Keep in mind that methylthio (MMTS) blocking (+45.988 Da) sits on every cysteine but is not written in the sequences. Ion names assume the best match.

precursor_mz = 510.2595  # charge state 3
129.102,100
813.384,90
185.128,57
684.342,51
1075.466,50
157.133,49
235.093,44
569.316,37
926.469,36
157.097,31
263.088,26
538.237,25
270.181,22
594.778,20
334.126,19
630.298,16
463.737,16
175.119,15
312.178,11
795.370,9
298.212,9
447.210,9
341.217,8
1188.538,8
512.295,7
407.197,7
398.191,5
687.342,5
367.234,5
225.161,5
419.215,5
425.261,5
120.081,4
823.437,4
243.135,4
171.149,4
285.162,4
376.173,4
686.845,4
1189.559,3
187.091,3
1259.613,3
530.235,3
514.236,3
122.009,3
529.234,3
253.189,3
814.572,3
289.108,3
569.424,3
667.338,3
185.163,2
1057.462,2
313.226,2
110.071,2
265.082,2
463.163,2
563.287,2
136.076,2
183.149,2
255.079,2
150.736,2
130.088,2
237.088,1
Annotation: y1+ +R (175.119) | y2+ +H (312.178) | y3+ +I (425.261) | y4+ +S (512.295) | y5+ +G (569.316) | y5++ (285.162) | y6+ +D (684.342) | y7+ +E (813.384) | y7++ (407.197) | y8+ +I (926.469) | y8++ (463.737) | y9+ +C (1075.466) | y9++ (538.237) | y10++ +L (594.778) | y11++ +A (630.298) | y12++ +I (686.845) | b2+ +GV (157.097) | b3+ +I (270.181) | b4+ +A (341.217) | y7-H2O+ (795.370) | y7-H2O++ (398.191) | y9-H2O+ (1057.462) | y9-H2O++ (529.234) | a2+ (129.102) | a4+ (313.226) | IA-CO internal (157.133) | IA internal (185.128) | LC-CO internal (235.093) | IE internal (243.135) | LC internal (263.088) | IAL internal (298.212) | ALC internal (334.126) | LCI internal (376.173) | IALC internal (447.210) | immonium H (110.071) | y12++ iso1 (687.342)
Best hit: GVIALCIEDGSIHR
Confidence: near certain
Alternatives: none close
PTMs: only the fixed ones
Monoisotopic mass: 1527.7538 Da
Intensity explained: 90%

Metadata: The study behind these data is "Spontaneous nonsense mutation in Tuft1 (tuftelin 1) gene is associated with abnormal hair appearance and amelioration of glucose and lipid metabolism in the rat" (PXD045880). Sample: Rattus norvegicus. Recorded for this sample: strain: BXH6 recombinant inbred; material: liver; genotype: wild type. Enzyme used for proteolysis: trypsin. Tandem mass spectra were obtained on Orbitrap Exploris 480 by means of HCD fragmentation.